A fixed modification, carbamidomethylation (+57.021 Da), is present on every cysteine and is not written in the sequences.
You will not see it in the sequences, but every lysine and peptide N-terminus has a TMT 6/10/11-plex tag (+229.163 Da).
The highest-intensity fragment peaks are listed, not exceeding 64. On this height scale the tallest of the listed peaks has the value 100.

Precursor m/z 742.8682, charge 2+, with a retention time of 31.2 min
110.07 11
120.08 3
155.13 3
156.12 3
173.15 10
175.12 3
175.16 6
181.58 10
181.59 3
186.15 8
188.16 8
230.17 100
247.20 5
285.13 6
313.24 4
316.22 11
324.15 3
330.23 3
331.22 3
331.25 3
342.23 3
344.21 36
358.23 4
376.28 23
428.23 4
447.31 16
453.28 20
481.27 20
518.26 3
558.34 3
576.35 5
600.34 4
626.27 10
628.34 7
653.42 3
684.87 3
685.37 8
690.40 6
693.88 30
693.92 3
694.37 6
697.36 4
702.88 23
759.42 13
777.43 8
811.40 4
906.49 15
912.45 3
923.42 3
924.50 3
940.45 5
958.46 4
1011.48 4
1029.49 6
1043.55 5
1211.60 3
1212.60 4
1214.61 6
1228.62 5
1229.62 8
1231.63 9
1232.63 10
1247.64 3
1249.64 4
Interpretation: NHFS(ph)NEAK
ID confidence: very strong
Other contenders: -
Mods: phosphorylation on S4
Elemental formula: C56[13C]8H100N15[15N]2O21P
Mass error: -0.5 ppm
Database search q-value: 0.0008
Source protein: RecQ mediated genome instability protein 1 OB-fold domain-containing protein (PF3D7_1015400, Q8IJP1)
Organism: Plasmodium falciparum
Measured neutral mass: 1483.722 Da
Ion assignments: 376.28: y1; 447.31: y2; 576.35: y3; 690.40: y4; 344.21: b1; 481.27: b2; 628.34: b3; 558.34: y3-H2O; 759.42: y5-H3PO4; 906.49: y6-H3PO4; 1043.55: y7-H3PO4; 697.36: b4-H3PO4; 811.40: b5-H3PO4; 940.45: b6-H3PO4; 1011.48: b7-H3PO4; 316.22: a1; 453.28: a2; 600.34: a3; 693.88: precursor-H3PO4^2; 285.13: internal HF; 110.07: imm(H); 120.08: imm(F); 230.17: cleaved tag

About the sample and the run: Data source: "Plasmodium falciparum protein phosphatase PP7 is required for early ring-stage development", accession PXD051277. Sample: Plasmodium falciparum 3D7. Conditions of this sample: strain: 3D7 DiCre PP7-HA:loxP; material: schizonts (saponin-lysed parasite pellet); medium: RPMI 1640 with Albumax II in human erythrocytes; extract: SMOAC phosphopeptide enrichment, basic reversed-phase fractionation; tmt channels: vehicle (DMSO) vs rapamycin-induced PP7 disruption, 5 each; fraction: fraction 4. The protein sample was treated with trypsin for digestion. Recorded with HCD fragmentation (instrument: Orbitrap Eclipse).